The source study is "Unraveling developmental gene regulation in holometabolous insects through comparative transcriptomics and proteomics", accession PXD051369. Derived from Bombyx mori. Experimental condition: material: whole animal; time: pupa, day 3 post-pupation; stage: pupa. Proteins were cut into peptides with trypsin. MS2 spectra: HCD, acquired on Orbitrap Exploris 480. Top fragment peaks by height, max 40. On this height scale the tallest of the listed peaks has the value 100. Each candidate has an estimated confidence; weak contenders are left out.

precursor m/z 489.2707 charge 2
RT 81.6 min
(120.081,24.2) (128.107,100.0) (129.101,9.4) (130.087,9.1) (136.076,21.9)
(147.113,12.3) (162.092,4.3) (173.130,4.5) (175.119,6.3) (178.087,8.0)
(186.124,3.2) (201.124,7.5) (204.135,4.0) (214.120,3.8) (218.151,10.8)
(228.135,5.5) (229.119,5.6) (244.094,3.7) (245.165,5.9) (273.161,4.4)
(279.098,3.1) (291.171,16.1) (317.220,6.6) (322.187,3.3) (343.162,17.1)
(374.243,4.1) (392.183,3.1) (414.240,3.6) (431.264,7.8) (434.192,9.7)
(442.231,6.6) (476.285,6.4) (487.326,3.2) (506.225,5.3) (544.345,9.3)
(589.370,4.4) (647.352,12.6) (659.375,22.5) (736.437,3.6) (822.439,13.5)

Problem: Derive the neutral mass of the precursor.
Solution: That works out to 976.527 Da: (m/z − 1.00728) × 2.

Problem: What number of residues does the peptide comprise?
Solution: Number of residues: 8.

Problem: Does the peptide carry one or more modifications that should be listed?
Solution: Yes. On the peptide: acetylation on the N-terminus.

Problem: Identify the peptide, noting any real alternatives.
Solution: (ac)-LYDINVAK [very likely, 90%]

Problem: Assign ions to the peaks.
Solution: a1 = 128.107; y1-H2O = 129.101; y1-NH3 = 130.087; Y immonium = 136.076; y1 = 147.113; int NV-CO = 186.124; y2-NH3 = 201.124; int NV = 214.120; y2 = 218.151; int IN = 228.135; int DI = 229.119; int YD = 279.098; a2 = 291.171; y3 = 317.220; int DIN = 343.162; int YDI = 392.183; y4-NH3 = 414.240; y4 = 431.264; b3 = 434.192; int DINV = 442.231; int YDIN = 506.225; y5 = 544.345; y6 = 659.375; y7 = 822.439

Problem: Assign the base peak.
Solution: m/z 128.107 is a1: the first residue (L), charge 1+, minus CO.